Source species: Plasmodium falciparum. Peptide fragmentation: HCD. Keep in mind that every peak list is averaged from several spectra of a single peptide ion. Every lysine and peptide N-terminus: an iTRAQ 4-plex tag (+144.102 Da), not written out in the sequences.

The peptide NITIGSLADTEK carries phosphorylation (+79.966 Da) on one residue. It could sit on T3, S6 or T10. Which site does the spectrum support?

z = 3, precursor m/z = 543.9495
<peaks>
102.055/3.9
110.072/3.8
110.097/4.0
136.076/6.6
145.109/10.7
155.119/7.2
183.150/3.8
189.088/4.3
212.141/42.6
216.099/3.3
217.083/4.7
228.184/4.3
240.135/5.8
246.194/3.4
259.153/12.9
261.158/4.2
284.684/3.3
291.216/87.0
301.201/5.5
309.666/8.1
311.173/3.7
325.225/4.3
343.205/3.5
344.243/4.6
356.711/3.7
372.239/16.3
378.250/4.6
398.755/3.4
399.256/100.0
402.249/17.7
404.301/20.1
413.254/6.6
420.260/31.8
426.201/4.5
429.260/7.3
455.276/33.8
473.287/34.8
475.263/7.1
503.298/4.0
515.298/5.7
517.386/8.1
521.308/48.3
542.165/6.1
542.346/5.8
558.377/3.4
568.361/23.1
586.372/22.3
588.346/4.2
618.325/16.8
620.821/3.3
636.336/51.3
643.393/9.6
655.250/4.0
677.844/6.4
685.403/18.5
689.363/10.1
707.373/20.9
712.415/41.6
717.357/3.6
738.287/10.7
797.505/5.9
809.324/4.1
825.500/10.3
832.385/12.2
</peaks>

A modification at S6 accounts for b_3 at 473.287, b_4 at 586.372 and b_5 at 643.393, whereas one at T3 does not. S6, not T10, is consistent with y_3 at 521.308, y_4 at 636.336 and y_5 at 707.373. The modification is assigned to S6: NITIGS[Phospho]LADTEK.

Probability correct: 0.99
Peak identities:
mz,ion
291.216,y_1
420.260,y_2
521.308,y_3
261.158,y_3++
636.336,y_4
707.373,y_5
259.153,b_1
372.239,b_2
473.287,b_3
586.372,b_4
643.393,b_5
402.249,y_2-H2O
503.298,y_3-H2O
618.325,y_4-H2O
309.666,y_4-H2O++
689.363,y_5-H2O
677.844,y_11-NH3++
455.276,b_3-H2O
568.361,b_4-H2O
712.415,b_6-H3PO4
825.500,b_7-H3PO4
344.243,a_2
558.377,a_4
189.088,internal DT-CO
217.083,internal DT
102.055,imm E
145.109,cleaved tag